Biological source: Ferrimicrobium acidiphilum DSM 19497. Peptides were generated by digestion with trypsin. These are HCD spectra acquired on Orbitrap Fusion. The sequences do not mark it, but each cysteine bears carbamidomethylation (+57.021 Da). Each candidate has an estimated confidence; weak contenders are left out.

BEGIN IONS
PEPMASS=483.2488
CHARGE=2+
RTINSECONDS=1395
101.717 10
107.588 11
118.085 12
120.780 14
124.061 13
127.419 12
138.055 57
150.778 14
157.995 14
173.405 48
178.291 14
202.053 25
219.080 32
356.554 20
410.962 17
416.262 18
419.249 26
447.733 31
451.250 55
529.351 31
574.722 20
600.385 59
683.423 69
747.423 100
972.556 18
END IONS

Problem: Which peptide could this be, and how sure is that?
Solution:
* AM[Oxidation]M[Oxidation]ALQLR 0.99

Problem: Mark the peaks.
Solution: {"b(2)": 219.080, "y(3)": 416.262, "y(7) 2+": 447.733, "precursor-CH4SO 2+": 451.250, "y(4)": 529.351, "y(5)": 600.385, "y(6)-CH4SO": 683.423, "y(6)": 747.423}